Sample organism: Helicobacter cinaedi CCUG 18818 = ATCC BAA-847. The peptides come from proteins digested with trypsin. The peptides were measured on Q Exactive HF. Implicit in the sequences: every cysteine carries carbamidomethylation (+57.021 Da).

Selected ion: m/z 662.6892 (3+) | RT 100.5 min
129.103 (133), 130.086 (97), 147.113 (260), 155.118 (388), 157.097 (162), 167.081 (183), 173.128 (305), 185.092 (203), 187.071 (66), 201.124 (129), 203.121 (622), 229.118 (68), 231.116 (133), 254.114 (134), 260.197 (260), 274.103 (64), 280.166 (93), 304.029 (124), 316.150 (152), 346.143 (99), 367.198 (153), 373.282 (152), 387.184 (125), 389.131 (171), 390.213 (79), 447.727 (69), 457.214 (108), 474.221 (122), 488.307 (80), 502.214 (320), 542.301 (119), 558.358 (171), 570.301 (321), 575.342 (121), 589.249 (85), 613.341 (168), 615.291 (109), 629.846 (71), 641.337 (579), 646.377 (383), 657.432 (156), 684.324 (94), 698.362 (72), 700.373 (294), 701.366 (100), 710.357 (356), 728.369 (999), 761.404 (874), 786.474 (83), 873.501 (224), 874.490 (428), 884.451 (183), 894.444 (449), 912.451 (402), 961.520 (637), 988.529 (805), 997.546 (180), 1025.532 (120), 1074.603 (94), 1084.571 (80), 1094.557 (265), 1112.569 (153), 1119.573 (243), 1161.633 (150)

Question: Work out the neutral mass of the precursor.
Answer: Neutral mass = 3 × (m/z − 1.00728) = 1985.046 Da.

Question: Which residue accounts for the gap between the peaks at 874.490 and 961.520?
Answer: Gap of 87.030 observed, consistent with residue mass 87.032 for serine (S).

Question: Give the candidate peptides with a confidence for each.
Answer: ARDNLASPSLSIDASDLIK (very strong)

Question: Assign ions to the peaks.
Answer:
129.103 → y1-H2O
130.086 → y1-NH3
147.113 → y1
157.097 → int. SP-CO
167.081 → int. SP-H2O
173.128 → int. SL-CO
185.092 → int. SP
187.071 → int. DA
201.124 → int. SL
229.118 → int. ID
260.197 → y2
274.103 → int. DAS
316.150 → int. SID
373.282 → y3
389.131 → int. DASD
447.727 → b9-H2O 2+
457.214 → b4
488.307 → y4
542.301 → a5
570.301 → b5
575.342 → y5
613.341 → a6
629.846 → y12 2+
641.337 → b6
646.377 → y6
700.373 → y14-NH3 2+
710.357 → b7-H2O
728.369 → b7
761.404 → y7
874.490 → y8
894.444 → b9-H2O
912.451 → b9
961.520 → y9
997.546 → a10
1025.532 → b10
1074.603 → y10
1084.571 → a11
1094.557 → b11-H2O
1112.569 → b11
1161.633 → y11

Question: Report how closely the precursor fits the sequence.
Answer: Calc. m/z 662.6883, error +1.4 ppm.

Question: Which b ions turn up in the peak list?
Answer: b4, b5, b6, b7, b9, b10 and b11.

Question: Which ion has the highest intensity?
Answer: m/z 728.369 = b7; the first 7 residues (ARDNLAS), charge 1+.